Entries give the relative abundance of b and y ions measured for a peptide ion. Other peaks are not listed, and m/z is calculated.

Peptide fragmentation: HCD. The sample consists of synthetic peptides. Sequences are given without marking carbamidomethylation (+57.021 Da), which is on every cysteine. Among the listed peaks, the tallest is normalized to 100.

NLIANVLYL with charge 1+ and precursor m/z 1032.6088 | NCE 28
add_peak(625.367, 100) = b6+
add_peak(341.218, 37) = b3+
add_peak(412.255, 23) = b4+
add_peak(228.134, 19) = b2+
add_peak(526.298, 18) = b5+
add_peak(738.451, 18) = b7+
add_peak(901.514, 11) = b8+
add_peak(295.165, 5) = y2+

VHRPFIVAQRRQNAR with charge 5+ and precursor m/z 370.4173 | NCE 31
add_peak(485.948, 100) = y12+++
add_peak(175.119, 100) = y1+
add_peak(453.597, 29) = y11+++
add_peak(366.879, 26) = y9+++
add_peak(404.574, 21) = y10+++
add_peak(375.724, 19) = b6++
add_peak(606.358, 17) = y10++
add_peak(500.281, 17) = y8++
add_peak(246.156, 15) = y2+
add_peak(549.816, 14) = y9++
add_peak(637.357, 12) = b5+
add_peak(237.135, 12) = b2+
add_peak(460.777, 9) = b8++
add_peak(425.258, 9) = b7++
add_peak(360.199, 8) = y3+
add_peak(197.121, 6) = b3++

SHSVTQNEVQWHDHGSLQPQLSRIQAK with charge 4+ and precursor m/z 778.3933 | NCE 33
add_peak(225.098, 100) = b2+
add_peak(1040.621, 67) = y9+
add_peak(312.130, 24) = b3+
add_peak(520.814, 20) = y9++
add_peak(815.510, 17) = y7+
add_peak(702.426, 14) = y6+
add_peak(147.113, 13) = y1+
add_peak(883.390, 12) = b8+
add_peak(640.305, 8) = b6+
add_peak(1114.588, 7) = y19++
add_peak(943.568, 7) = y8+
add_peak(218.150, 7) = y2+
add_peak(781.942, 7) = y14++
add_peak(907.985, 7) = y16++
add_peak(1236.130, 6) = y21++
add_peak(411.199, 6) = b4+
add_peak(512.246, 5) = b5+
add_peak(1425.817, 5) = y13+
add_peak(648.298, 4) = b17+++
add_peak(1001.024, 4) = y17++
add_peak(982.459, 4) = b9+
add_peak(1296.597, 4) = b11+
add_peak(1179.109, 4) = y20++
add_peak(915.401, 4) = b16++
add_peak(839.455, 4) = y15++
add_peak(754.348, 4) = b7+
add_peak(1065.054, 3) = y18++

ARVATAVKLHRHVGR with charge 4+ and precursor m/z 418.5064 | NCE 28
add_peak(501.807, 100) = y8++
add_peak(437.760, 86) = y7++
add_peak(570.336, 44) = b6+
add_peak(381.218, 36) = y6++
add_peak(551.341, 29) = y9++
add_peak(669.404, 23) = b7+
add_peak(334.874, 19) = y8+++
add_peak(367.897, 14) = y9+++
add_peak(586.860, 14) = y10++
add_peak(499.299, 12) = b5+
add_peak(335.206, 11) = b7++
add_peak(398.251, 9) = b4+
add_peak(468.268, 8) = y4+
add_peak(391.576, 6) = y10+++
add_peak(292.175, 5) = y7+++
add_peak(175.119, 5) = y1+
add_peak(637.384, 4) = y11++
add_peak(327.214, 3) = b3+
add_peak(401.919, 3) = b11+++
add_peak(524.325, 3) = b10++
add_peak(481.960, 3) = y13+++
add_peak(455.795, 3) = b9++
add_peak(797.499, 3) = b8+
add_peak(312.688, 3) = y5++
add_peak(234.638, 3) = y4++
add_peak(331.209, 3) = y3+
add_peak(425.258, 2) = y11+++
add_peak(228.146, 2) = b2+
add_peak(448.937, 2) = y12+++
add_peak(399.253, 2) = b8++
add_peak(232.140, 2) = y2+
add_peak(250.153, 2) = b5++
add_peak(285.672, 2) = b6++
add_peak(602.375, 1) = b11++
add_peak(254.481, 1) = y6+++
add_peak(672.902, 1) = y12++
add_peak(447.606, 1) = b12+++

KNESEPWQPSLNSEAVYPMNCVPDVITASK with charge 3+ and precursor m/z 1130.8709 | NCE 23
add_peak(716.352, 100) = y13++
add_peak(1431.697, 87) = y13+
add_peak(999.453, 61) = b8+
add_peak(797.884, 57) = y14++
add_peak(830.462, 51) = y8+
add_peak(898.926, 45) = b16++
add_peak(980.458, 43) = b17++
add_peak(588.262, 36) = b5+
add_peak(849.392, 30) = b15++
add_peak(406.230, 20) = y4+
add_peak(1594.760, 18) = y14+
add_peak(1196.580, 16) = y22++
add_peak(929.530, 12) = y9+
add_peak(871.394, 11) = b7+
add_peak(1089.561, 11) = y10+
add_peak(1203.604, 11) = y11+
add_peak(519.314, 10) = y5+
add_peak(1959.908, 8) = b17+
add_peak(234.145, 7) = y2+
add_peak(1796.845, 6) = b16+
add_peak(305.182, 6) = y3+
add_peak(1334.644, 6) = y12+
add_peak(813.873, 5) = b14++
add_peak(618.382, 4) = y6+
add_peak(847.418, 3) = y15++
add_peak(1402.175, 3) = y25++
add_peak(1028.984, 3) = b18++
add_peak(1296.622, 3) = b11+
add_peak(1693.829, 3) = y15+
add_peak(1094.504, 3) = b19++
add_peak(459.220, 3) = b4+
add_peak(1697.777, 3) = b15+
add_peak(882.937, 2) = y16++
add_peak(1096.506, 2) = b9+
add_peak(1281.075, 2) = b22++
add_peak(1104.537, 2) = y20++
add_peak(1183.538, 2) = b10+
add_peak(1151.526, 1) = b20++
add_peak(147.113, 1) = y1+
add_peak(1626.740, 1) = b14+
add_peak(372.188, 1) = b3+
add_peak(685.315, 1) = b6+
add_peak(733.409, 1) = y7+
add_peak(243.145, 1) = b2+

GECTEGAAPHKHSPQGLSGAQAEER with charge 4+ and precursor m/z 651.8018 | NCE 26
add_peak(806.712, 100) = y23+++
add_peak(753.368, 75) = y22+++
add_peak(187.071, 36) = b2+
add_peak(504.241, 32) = y4+
add_peak(632.300, 31) = y5+
add_peak(676.672, 31) = y20+++
add_peak(719.686, 27) = y21+++
add_peak(760.358, 21) = y7+
add_peak(847.390, 20) = y8+
add_peak(347.102, 18) = b3+
add_peak(433.204, 12) = y3+
add_peak(316.654, 9) = y5++
add_peak(633.986, 9) = y18+++
add_peak(621.807, 9) = y12++
add_peak(658.302, 9) = b20+++
add_peak(986.950, 8) = b20++
add_peak(424.199, 8) = y8++
add_peak(700.989, 7) = b21+++
add_peak(304.162, 7) = y2+
add_peak(703.337, 6) = y6+
add_peak(914.956, 6) = y17++
add_peak(879.405, 6) = b17++
add_peak(951.432, 4) = b19++
add_peak(448.150, 4) = b4+
add_peak(352.172, 3) = y6++
add_peak(175.119, 3) = y1+

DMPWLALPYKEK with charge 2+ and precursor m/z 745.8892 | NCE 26
add_peak(622.856, 100) = y10++
add_peak(848.488, 28) = y7+
add_peak(664.366, 20) = y5+
add_peak(961.572, 18) = y8+
add_peak(777.451, 13) = y6+
add_peak(1244.704, 10) = y10+
add_peak(688.376, 7) = y11++
add_peak(1147.651, 6) = y9+
add_peak(643.291, 5) = b5+
add_peak(530.207, 5) = b4+
add_peak(247.075, 4) = b2+
add_peak(827.412, 4) = b7+
add_peak(574.329, 2) = y9++
add_peak(147.113, 2) = y1+
add_peak(344.127, 2) = b3+
add_peak(276.155, 1) = y2+
add_peak(567.314, 1) = y4+